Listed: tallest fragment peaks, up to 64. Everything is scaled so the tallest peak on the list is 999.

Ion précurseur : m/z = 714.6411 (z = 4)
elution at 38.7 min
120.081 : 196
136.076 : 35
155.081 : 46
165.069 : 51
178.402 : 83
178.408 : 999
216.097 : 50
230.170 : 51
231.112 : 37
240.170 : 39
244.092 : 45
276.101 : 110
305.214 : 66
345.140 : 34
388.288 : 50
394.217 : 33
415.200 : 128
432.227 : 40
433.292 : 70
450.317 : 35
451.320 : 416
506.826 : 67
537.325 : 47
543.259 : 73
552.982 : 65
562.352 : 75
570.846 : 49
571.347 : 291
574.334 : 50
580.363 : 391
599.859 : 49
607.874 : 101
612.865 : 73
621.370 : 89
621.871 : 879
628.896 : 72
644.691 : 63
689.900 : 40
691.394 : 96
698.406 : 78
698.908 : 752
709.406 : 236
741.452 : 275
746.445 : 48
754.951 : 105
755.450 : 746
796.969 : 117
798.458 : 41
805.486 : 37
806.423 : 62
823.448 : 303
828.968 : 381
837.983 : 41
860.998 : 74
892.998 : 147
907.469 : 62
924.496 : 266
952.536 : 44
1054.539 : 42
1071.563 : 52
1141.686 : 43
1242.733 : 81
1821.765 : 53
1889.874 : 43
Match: (+304.21)-QK(+304.21)FETPGIM(+15.99)QFTNEEK(+304.21)
Estimated probability: 99%
Could also be: n/a
Modified residues: a TMTpro tag on the N-terminus, a TMTpro tag on K2, oxidation on M9 and a TMTpro tag on K16 | Molecular formula: C109[13C]21H206N24[15N]6O38S | Calculated monoisotopic mass: 2854.5357 Da | Bond coverage: 13 of 15 | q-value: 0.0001 | Species: Homo sapiens | Neutral mass: 2854.535 Da
Ions assigned: 621.87 b5(2+) | 698.91 b7(2+) | 755.45 b8(2+) | 451.32 y1 | 580.36 y2 | 828.97 b9(2+) | 823.45 y4 | 571.35 b4(2+) | 924.50 y5 | 709.41 y3 | 120.08 imm(F) | 893.00 b10(2+) | 415.20 int(PGIM(+15.99)) | 276.10 int(M(+15.99)Q) | 691.39 y3-18 | 1242.73 b5 | 562.35 y2-18 | 612.87 b5-18(2+) | 543.26 int(PGIM(+15.99)Q) | 433.29 b2(2+) | 506.83 b3(2+) | 305.21 intact tag | 907.47 y5-17 | 806.42 y4-17 | 1071.56 y6 | 216.10 int(TN) | 746.45 b8-18(2+) | 155.08 int(PG) | 244.09 int(NE) | 1141.69 b4 | 1054.54 y6-17 | 689.90 b7-18(2+) | 345.14 int(TNE)

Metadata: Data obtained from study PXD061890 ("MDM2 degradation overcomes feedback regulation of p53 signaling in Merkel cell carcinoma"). Taxonomy: Homo sapiens. Digestion of the proteins employed trypsin. Acquisition details: instrument Orbitrap Fusion Lumos, fragmentation HCD.